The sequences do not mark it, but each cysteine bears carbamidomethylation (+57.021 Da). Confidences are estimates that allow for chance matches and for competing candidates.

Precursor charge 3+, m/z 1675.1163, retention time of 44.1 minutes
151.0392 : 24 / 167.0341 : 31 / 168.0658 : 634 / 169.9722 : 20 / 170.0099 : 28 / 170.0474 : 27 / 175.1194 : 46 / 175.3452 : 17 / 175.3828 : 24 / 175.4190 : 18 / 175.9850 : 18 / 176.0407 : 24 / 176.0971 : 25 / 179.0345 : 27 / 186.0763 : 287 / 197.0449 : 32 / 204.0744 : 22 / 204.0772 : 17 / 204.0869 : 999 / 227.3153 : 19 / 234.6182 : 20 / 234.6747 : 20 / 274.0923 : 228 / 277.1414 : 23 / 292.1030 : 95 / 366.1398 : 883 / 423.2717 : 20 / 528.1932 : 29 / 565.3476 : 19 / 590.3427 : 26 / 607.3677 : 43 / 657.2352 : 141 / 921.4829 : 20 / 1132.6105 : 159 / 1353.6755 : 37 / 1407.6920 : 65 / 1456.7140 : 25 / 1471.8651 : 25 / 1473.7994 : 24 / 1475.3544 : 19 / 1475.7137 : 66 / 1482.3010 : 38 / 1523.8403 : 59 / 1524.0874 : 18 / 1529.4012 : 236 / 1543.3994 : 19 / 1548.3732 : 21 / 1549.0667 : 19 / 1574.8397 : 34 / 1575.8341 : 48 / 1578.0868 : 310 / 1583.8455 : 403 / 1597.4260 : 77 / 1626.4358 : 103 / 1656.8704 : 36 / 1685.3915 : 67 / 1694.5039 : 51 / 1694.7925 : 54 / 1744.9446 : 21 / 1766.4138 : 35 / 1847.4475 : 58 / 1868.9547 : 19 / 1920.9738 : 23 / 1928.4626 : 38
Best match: LSLHRPALEDLLLGSEAN(HexNAc4Hex5Fuc1NeuAc1)LTCTLTGLR (0.90)
Monoisotopic mass: 5022.3259 Da; Precursor mass error: +0.2 ppm; Explained intensity: 71%; Bonds covered: 5 of 26; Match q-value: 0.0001; Observed mass: 5022.327 Da
Peaks accounted for: 168.07 HexNAc-2H2O oxonium, 175.12 y1, 186.08 HexNAc-H2O oxonium, 204.09 HexNAc oxonium, 274.09 NeuAc-H2O oxonium, 292.10 NeuAc oxonium, 366.14 HexHexNAc oxonium, 528.19 Hex2HexNAc oxonium, 590.34 b5-NH3, 607.37 b5, 657.24 HexHexNAcNeuAc oxonium, 921.48 y8, 1132.61 b10, 1471.87 b13, 1475.71 y14-NH3, 1482.30 Y0^2+, 1583.85 Y1^2+, 1656.87 Y1+Fuc^2+, 1685.39 Y2^2+, 1766.41 Y3^2+, 1847.45 Y4^2+, 1928.46 Y5^2+

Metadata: Conditions of this sample: material: plasma. Enzyme used for proteolysis: trypsin. MS/MS fragmentation: HCD.